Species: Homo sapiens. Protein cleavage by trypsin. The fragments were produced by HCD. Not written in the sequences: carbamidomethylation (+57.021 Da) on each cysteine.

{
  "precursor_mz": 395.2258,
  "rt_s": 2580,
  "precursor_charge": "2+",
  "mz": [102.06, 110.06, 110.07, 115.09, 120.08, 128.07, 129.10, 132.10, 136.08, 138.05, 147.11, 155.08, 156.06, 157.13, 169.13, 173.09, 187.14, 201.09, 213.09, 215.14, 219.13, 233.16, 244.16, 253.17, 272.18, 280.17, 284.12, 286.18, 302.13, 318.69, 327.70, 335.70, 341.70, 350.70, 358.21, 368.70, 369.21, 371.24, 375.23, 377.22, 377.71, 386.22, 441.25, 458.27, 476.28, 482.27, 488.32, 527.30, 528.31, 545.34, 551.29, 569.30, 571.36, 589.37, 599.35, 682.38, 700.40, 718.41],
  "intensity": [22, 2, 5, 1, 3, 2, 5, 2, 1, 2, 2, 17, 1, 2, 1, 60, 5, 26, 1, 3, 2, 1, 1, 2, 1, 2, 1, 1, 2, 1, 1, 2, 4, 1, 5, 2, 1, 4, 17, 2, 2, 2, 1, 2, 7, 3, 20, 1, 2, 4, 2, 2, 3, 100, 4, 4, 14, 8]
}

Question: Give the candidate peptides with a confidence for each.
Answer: AETIRSL, 99%

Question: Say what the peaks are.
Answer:
132.10: y1
219.13: y2
375.23: y3
488.32: y4
589.37: y5
718.41: y6
201.09: b2
302.13: b3
358.21: y3-NH3
286.18: y5-H2O^2+
700.40: y6-H2O
350.70: y6-H2O^2+
284.12: b3-H2O
173.09: a2
386.22: precursor-H2O^2+
187.14: int(TI-CO)
215.14: int(TI)
371.24: int(TIR)
458.27: int(TIRS)
102.06: imm(E)